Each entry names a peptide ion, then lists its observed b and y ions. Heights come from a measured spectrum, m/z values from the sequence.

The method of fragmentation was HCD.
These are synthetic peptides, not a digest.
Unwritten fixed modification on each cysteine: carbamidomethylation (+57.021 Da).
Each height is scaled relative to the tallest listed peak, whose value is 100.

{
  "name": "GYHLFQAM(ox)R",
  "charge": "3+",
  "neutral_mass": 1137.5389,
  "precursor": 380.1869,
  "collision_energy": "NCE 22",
  "msms": [[746.362,5,"b6"],[618.303,21,"b5"],[521.250,20,"y4"],[471.235,25,"b4"],[459.734,7,"y7++"],[409.203,3,"b7++"],[393.191,100,"y3"],[373.685,8,"b6++"],[358.151,20,"b3"],[322.154,26,"y2"],[309.655,13,"b5++"],[261.129,6,"y4++"],[197.099,9,"y3++"],[175.119,7,"y1"]]
}

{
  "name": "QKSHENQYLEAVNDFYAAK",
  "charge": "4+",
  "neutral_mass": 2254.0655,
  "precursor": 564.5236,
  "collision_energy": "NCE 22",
  "msms": [[998.494,3,"y9"],[927.457,6,"y8"],[902.418,4,"b15++"],[828.884,7,"b14++"],[828.389,67,"y7"],[714.349,41,"b12++"],[714.346,41,"y6"],[664.815,100,"b11++"],[656.302,29,"b16+++"],[629.297,52,"b10++"],[599.319,14,"y5"],[552.925,2,"b14+++"],[508.233,12,"b8++"],[464.232,7,"y8++"],[452.250,14,"y4"],[443.546,4,"b11+++"],[426.702,3,"b7++"],[419.867,4,"b10+++"],[414.698,13,"y7++"],[376.853,2,"b9+++"],[300.163,2,"y5++"],[289.187,4,"y3"],[218.150,3,"y2"],[147.113,5,"y1"]]
}

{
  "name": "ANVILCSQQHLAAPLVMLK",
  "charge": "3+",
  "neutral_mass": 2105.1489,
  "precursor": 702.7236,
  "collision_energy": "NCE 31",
  "msms": [[1435.809,2,"y13"],[1220.718,3,"y11"],[1092.660,11,"y10"],[961.042,13,"y17++"],[955.601,12,"y9"],[911.508,40,"y16++"],[854.966,66,"y15++"],[842.517,19,"y8"],[798.423,36,"y14++"],[771.480,11,"y7"],[758.387,2,"b7"],[718.408,15,"y13++"],[700.443,18,"y6"],[674.892,2,"y12++"],[576.285,2,"b10++"],[546.834,1,"y10++"],[511.324,2,"b5"],[490.306,5,"y4"],[398.240,12,"b4"],[391.237,20,"y3"],[285.156,58,"b3"],[260.197,14,"y2"],[186.087,100,"b2"],[147.113,15,"y1"]]
}

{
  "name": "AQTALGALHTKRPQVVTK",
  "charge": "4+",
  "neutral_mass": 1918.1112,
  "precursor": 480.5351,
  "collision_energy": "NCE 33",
  "msms": [[1056.652,5,"y9"],[809.991,9,"y15++"],[774.473,63,"y14++"],[717.931,100,"y13++"],[689.420,11,"y12++"],[653.901,21,"y11++"],[597.359,27,"y10++"],[574.356,49,"y5"],[574.012,40,"y16+++"],[540.330,33,"y15+++"],[528.830,18,"y9++"],[516.651,67,"y14+++"],[478.956,52,"y13+++"],[478.306,5,"y8++"],[459.949,4,"y12+++"],[449.261,5,"b13+++"],[398.575,11,"y10+++"],[347.229,3,"y3"],[301.151,9,"b3"],[248.160,14,"y2"],[200.103,58,"b2"],[147.113,27,"y1"]]
}

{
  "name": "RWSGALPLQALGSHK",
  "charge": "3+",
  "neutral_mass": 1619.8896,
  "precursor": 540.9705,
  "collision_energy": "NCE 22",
  "msms": [[1080.595,1,"b10"],[1009.558,1,"b9"],[950.542,3,"y9"],[881.499,3,"b8"],[853.489,2,"y8"],[740.405,5,"y7"],[737.899,1,"b14++"],[732.902,1,"y14++"],[671.362,16,"b6"],[625.854,1,"b12++"],[612.346,6,"y6"],[597.343,1,"b11++"],[558.278,4,"b5"],[541.309,100,"y5"],[540.801,7,"b10++"],[505.283,2,"b9++"],[487.241,1,"b4"],[475.775,13,"y9++"],[441.253,1,"b8++"],[428.225,3,"y4"],[427.248,1,"y8++"],[384.711,7,"b7++"],[371.204,1,"y3"],[370.706,2,"y7++"],[336.185,1,"b6++"],[306.677,1,"y6++"],[284.172,1,"y2"],[279.643,1,"b5++"],[147.113,1,"y1"]]
}

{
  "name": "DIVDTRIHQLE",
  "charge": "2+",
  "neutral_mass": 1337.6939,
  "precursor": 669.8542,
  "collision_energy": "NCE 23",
  "msms": [[1110.590,12,"y9"],[1078.564,4,"b9"],[1011.522,16,"y8"],[950.505,30,"b8"],[896.495,9,"y7"],[813.446,14,"b7"],[795.447,2,"y6"],[700.362,7,"b6"],[639.346,3,"y5"],[612.341,12,"y10++"],[596.328,86,"b10++"],[555.799,31,"y9++"],[544.261,1,"b5"],[539.786,100,"b9++"],[526.262,13,"y4"],[506.265,5,"y8++"],[475.756,7,"b8++"],[448.751,9,"y7++"],[443.214,4,"b4"],[389.203,14,"y3"],[328.187,5,"b3"],[261.145,7,"y2"],[229.118,19,"b2"],[148.060,5,"y1"]]
}

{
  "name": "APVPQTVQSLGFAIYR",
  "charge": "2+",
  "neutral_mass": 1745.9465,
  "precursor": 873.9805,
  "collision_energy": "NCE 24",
  "msms": [[1578.864,1,"y14"],[1479.795,10,"y13"],[1254.684,5,"y11"],[1153.636,3,"y10"],[1054.568,8,"y9"],[926.509,4,"y8"],[839.477,1,"y7"],[821.452,1,"b8"],[789.936,8,"y14++"],[740.401,100,"y13++"],[726.393,6,"y6"],[693.393,3,"b7"],[594.325,1,"b6"],[522.303,1,"y4"],[493.277,1,"b5"],[338.182,3,"y2"],[268.166,7,"b3"],[175.119,1,"y1"],[169.097,5,"b2"]]
}

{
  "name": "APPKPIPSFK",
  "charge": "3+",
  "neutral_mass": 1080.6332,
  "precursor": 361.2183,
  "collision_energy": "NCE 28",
  "msms": [[688.403,36,"y6"],[505.805,5,"y9++"],[478.266,65,"y4"],[457.279,8,"y8++"],[381.213,8,"y3"],[302.694,8,"b6++"],[294.181,9,"y2"],[246.152,100,"b5++"],[239.637,16,"y4++"],[169.097,26,"b2"],[147.113,20,"y1"]]
}

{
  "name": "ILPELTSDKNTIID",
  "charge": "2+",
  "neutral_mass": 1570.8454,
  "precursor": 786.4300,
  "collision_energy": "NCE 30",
  "msms": [[1345.685,26,"y12"],[1325.731,19,"b12"],[1248.632,7,"y11"],[1212.647,39,"b11"],[1119.589,20,"y10"],[1111.599,4,"b10"],[1006.505,25,"y9"],[997.556,2,"b9"],[905.457,14,"y8"],[869.461,1,"b8"],[818.425,5,"y7"],[729.888,4,"y13++"],[703.398,6,"y6"],[673.346,70,"y12++"],[667.403,5,"b6"],[663.369,3,"b12++"],[606.827,39,"b11++"],[575.304,4,"y5"],[566.355,7,"b5"],[556.303,2,"b10++"],[461.261,1,"y4"],[453.271,13,"b4"],[360.213,3,"y3"],[324.228,2,"b3"],[247.129,100,"y2"],[227.175,52,"b2"],[134.045,2,"y1"]]
}

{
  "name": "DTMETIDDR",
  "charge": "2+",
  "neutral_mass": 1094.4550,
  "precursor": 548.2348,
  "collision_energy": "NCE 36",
  "msms": [[879.388,53,"y7"],[748.347,88,"y6"],[619.305,96,"y5"],[518.257,28,"y4"],[405.173,24,"y3"],[290.146,100,"y2"],[217.082,33,"b2"],[175.119,64,"y1"]]
}

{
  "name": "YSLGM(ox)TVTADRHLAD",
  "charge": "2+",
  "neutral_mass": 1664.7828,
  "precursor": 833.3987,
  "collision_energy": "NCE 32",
  "msms": [[1098.554,59,"y10"],[997.506,37,"y9"],[898.438,100,"y8"],[797.390,30,"y7"],[731.361,23,"b13++"],[726.353,28,"y6"],[708.351,26,"y13++"],[674.819,20,"b12++"],[651.809,29,"y12++"],[611.326,29,"y5"],[549.781,25,"y10++"],[251.103,26,"b2"]]
}